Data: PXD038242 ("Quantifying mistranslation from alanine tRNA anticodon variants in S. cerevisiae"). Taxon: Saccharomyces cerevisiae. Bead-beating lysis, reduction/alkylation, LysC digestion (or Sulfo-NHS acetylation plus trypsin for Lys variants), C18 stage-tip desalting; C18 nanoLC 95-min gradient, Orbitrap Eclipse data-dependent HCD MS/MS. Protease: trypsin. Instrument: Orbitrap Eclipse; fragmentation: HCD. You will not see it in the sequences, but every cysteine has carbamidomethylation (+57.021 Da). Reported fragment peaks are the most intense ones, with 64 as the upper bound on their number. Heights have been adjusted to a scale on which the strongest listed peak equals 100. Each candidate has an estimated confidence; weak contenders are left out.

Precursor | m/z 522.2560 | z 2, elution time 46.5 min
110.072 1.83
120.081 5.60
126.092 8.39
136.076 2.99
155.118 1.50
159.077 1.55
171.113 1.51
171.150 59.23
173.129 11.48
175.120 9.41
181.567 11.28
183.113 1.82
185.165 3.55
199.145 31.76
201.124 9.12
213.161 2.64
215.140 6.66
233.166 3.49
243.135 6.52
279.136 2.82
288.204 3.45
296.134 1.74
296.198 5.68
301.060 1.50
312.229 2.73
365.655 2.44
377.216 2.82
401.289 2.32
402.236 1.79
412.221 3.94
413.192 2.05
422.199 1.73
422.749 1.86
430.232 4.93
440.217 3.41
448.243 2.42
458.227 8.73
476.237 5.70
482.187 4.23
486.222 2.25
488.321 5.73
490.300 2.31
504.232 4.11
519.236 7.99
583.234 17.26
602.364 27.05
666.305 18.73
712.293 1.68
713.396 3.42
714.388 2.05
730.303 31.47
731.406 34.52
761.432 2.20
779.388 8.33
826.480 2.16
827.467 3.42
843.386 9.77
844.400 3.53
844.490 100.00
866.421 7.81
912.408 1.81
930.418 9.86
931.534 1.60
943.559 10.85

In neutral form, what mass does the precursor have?
1042.497 Da = 2 × (m/z − 1.00728).

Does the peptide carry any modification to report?
Yes. The peptide carries the following: oxidation on M6.

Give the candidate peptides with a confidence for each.
LSIFTM[+15.9949]CR (confidence 99%)

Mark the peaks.
F immonium at 120.081; a(2) at 173.129; y(1) at 175.120; b(2)-H2O at 183.113; b(2) at 201.124; b(3)-H2O at 296.198; y(5)(2+) at 365.655; y(6)-H2O(2+) at 413.192; y(6)(2+) at 422.199; y(3) at 482.187; y(4)-CH4SO at 519.236; y(4) at 583.234; y(5)-CH4SO at 666.305; y(5)-H2O at 712.293; y(5) at 730.303; y(6)-CH4SO at 779.388; y(6) at 843.386; y(7)-CH4SO at 866.421; y(7)-H2O at 912.408; y(7) at 930.418
Probable second peptide in the scan: VVLENSIIR, 2+, precursor 521.82. Ions: b(2) at 199.145; y(2) at 288.204; b(3) at 312.229; y(3) at 401.289; y(4) at 488.321; y(5) at 602.364; y(6) at 731.406; y(7) at 844.490; y(8) at 943.559